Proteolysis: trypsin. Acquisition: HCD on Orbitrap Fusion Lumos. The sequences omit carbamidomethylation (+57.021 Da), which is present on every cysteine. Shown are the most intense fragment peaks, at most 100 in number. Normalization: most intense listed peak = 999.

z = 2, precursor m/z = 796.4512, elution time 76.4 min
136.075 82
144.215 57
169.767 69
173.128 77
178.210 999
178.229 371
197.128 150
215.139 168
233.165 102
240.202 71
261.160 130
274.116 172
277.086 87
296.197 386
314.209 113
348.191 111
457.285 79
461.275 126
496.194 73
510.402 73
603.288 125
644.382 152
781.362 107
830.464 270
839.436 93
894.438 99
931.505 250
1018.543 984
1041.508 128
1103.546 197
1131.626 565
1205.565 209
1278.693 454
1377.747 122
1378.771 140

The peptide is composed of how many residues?
Number of residues: 12.

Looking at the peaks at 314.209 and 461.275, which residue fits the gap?
The match is phenylalanine (F): gap 147.066, residue mass 147.068.

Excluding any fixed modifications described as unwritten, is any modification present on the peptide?
Yes, specifically a diglycine remnant of ubiquitin on K10.

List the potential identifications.
#1 ITVFLSTWNK(gg)LR	99%

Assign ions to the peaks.
y(4) (644.382) | y(5) (830.464) | y(6) (931.505) | y(7) (1018.543) | y(8) (1131.626) | y(9) (1278.693) | y(10) (1377.747) | b(2) (215.139) | b(3) (314.209) | b(4) (461.275) | b(2)-H2O (197.128) | b(3)-H2O (296.197) | int(FL-CO) (233.165) | int(FL) (261.160) | int(TVF) (348.191)

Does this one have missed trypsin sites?
Count: 0.

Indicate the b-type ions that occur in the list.
b2, b3 and b4.

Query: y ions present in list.
y4, y5, y6, y7, y8, y9 and y10.

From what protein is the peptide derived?
E3 ubiquitin-protein ligase RNF213 (RNF213, Q63HN8), residues 4829 to 4840.